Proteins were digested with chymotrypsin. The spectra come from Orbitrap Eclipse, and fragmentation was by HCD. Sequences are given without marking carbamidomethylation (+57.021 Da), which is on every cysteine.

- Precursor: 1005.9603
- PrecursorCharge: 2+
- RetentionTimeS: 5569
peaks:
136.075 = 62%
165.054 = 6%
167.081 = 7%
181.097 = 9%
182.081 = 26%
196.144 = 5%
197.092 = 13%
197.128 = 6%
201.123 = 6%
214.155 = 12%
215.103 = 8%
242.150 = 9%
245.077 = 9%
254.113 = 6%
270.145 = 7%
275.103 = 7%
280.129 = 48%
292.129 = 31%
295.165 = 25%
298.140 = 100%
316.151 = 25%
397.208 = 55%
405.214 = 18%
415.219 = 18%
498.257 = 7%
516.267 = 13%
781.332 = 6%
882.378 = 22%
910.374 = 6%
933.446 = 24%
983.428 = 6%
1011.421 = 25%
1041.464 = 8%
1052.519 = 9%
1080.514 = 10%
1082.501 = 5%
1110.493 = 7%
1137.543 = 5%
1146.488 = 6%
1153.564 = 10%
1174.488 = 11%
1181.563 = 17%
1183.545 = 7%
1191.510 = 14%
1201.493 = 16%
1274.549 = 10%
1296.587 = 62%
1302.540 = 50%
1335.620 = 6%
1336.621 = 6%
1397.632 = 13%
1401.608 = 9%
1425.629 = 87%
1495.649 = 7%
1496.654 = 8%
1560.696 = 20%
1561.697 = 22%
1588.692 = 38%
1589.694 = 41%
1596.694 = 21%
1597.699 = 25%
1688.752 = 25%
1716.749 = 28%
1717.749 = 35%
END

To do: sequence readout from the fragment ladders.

The 2+ precursor ion, m/z 1005.9603, has neutral mass 2009.906 Da.

y ladder as read from the C-terminus, with water plus a proton (19.018) as the base:
y1 182.081: +163.063 = Y
y2 295.165: +113.084 = L/I
y(n) 1335.620: +1040.455 = residues not identified by this step
y(n) 1495.649: +160.029 = C(+57.02)
y(n) 1596.694: +101.045 = T
From the last y ion up to MH+: 414.22 = residues not identified by this step

b fragments, read from the N-terminus, starting with one proton (1.007):
b2 215.103: +214.096 = maybe D + V; order not shown
b3 316.151: +101.048 = T
b4 415.219: +99.068 = V
b5 516.267: +101.048 = T
b(n) 933.446: +417.179 = residues not identified by this step
b(n) 1080.514: +147.068 = F
b(n) 1181.563: +101.049 = T
b(n) 1296.587: +115.024 = D
b(n) 1425.629: +129.042 = E
b(n) 1588.692: +163.063 = Y
b(n) 1716.749: +128.057 = Q
Difference between MH+ less water and the last b ion: 276.15 = maybe L/I + Y; order not shown

Across the two ladders, b 933.446 to the complement of y 1335.620: 257.15 = maybe E + K, or R + T; order not shown

Together the steps give [gap 214.096]TVTC[gap 257.15]FTDEYQLY, with each open stretch written as its mass. Leu and Ile weigh the same, so both are written L.

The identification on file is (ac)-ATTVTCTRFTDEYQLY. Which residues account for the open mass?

- (ac)-AT: calculated 214.095, observed 214.096
- TR: calculated 257.149, observed 257.15
Calculated mass 2009.904 Da; observed 2009.906 Da.

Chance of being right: 99%
Matched peaks:
immonium Y	136.08
y1	182.08
b2-H2O	197.09
internal TV	201.12
internal QL-CO	214.16
b2	215.10
internal QL	242.15
internal DE	245.08
internal YQ	292.13
y2	295.17
b3-H2O	298.14
b3	316.15
b4-H2O	397.21
y3-H2O	405.21
b4	415.22
b5-H2O	498.26
b5	516.27
b8	933.45
a9	1052.52
b9	1080.51
a10	1153.56
b10	1181.56
b11	1296.59
y10	1335.62
y10 iso1	1336.62
a12	1397.63
b12	1425.63
y11	1495.65
y11 iso1	1496.65
a13	1560.70
a13 iso1	1561.70
b13	1588.69
b13 iso1	1589.69
y12	1596.69
y12 iso1	1597.70
a14	1688.75
b14	1716.75
b14 iso1	1717.75